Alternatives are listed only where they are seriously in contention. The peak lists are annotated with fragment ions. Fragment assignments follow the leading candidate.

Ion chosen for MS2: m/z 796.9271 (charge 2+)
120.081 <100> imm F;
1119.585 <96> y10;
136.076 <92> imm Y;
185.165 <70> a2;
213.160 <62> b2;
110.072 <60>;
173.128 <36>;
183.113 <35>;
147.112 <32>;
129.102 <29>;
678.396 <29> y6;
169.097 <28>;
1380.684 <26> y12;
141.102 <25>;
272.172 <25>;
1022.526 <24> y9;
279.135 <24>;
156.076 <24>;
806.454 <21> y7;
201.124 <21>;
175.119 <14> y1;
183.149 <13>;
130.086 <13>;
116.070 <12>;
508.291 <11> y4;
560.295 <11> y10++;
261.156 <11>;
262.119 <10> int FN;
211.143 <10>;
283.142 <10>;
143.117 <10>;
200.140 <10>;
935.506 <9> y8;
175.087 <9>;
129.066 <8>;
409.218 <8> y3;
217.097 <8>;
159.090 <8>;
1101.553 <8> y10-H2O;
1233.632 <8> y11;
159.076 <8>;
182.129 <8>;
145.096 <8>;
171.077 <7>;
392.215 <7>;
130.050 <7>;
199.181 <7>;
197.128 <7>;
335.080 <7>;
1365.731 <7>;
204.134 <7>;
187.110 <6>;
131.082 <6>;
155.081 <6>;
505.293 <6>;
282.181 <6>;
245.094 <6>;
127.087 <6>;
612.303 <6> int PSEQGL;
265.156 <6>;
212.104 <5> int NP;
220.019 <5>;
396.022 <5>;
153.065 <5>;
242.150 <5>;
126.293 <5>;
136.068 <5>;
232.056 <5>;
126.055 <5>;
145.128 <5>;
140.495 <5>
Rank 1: IVFNPSEQGLVYAR
Reliability: 0.99
Modified residues: none | Calculated monoisotopic mass: 1591.8358 Da | Explained intensity: 49% | Bond coverage: 10 of 13 | Residues the ladder does not order: I1-V2, G9-L10, Y12-A13

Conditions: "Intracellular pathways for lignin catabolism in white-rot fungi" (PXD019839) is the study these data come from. The study's record names Trametes versicolor and Gelatoporia subvermispora. Cleaved with trypsin. Instrument: Q Exactive.